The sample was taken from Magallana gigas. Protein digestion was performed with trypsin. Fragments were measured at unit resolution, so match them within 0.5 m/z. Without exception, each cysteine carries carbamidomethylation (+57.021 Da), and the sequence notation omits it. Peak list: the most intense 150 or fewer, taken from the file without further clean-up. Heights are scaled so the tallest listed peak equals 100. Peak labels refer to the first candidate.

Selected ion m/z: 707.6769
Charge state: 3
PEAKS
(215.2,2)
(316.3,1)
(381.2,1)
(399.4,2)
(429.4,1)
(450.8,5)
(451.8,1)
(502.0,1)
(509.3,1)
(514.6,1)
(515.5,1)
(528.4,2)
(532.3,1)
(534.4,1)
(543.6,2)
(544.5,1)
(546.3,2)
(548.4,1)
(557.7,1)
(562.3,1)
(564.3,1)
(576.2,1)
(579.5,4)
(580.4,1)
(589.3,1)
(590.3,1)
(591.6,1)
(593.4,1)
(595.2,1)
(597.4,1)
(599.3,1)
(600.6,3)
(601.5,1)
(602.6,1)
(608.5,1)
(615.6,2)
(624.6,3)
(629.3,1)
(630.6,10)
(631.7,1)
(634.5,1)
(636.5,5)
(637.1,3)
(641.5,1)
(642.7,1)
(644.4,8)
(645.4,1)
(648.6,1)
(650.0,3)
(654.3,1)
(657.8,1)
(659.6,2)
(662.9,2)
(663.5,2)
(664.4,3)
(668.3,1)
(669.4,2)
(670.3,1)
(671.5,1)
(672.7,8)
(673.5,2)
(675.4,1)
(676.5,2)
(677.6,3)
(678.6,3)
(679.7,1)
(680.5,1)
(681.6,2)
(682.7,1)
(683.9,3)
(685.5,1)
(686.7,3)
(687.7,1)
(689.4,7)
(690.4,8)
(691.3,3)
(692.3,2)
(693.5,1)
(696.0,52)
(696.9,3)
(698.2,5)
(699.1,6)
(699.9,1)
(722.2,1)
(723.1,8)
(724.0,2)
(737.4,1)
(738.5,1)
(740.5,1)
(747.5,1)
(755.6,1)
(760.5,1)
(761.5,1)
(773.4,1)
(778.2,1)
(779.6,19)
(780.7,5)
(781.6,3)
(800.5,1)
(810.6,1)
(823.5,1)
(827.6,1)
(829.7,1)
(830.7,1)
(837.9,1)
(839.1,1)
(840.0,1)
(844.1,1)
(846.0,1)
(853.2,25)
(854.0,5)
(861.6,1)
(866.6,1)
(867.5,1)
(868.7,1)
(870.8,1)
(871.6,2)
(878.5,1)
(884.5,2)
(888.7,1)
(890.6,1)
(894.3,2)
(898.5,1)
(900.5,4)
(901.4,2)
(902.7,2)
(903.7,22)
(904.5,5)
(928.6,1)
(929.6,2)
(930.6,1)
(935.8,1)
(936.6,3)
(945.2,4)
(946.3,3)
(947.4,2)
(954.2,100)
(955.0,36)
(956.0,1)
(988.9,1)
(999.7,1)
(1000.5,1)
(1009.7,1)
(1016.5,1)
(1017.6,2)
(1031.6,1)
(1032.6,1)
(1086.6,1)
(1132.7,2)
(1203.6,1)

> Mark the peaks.
215.2 = b2+, 450.8 = y7++, 546.3 = b5-H2O+, 579.5 = y10++, 630.6 = y16-H2O+++, 723.1 = y12++, 779.6 = y13++, 853.2 = y14++, 871.6 = b15-H2O++, 900.5 = y7+, 901.4 = y7+ 13C, 903.7 = y15++, 954.2 = y16++

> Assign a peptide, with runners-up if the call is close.
DVTTFLTWAGEPYYDSKK [high, 99%]

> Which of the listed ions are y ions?
y7, y10, y12, y13, y14, y15 and y16.

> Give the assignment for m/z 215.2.
The peak at m/z 215.2 belongs to b2+, i.e. the first 2 residues (DV), charge 1+.

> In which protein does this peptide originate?
Cytochrome c1, heme protein, mitochondrial (CGI_10007734, K1QDZ5), residues 270 to 287 (not unique: other genes encoding it, 3).

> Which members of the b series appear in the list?
b2.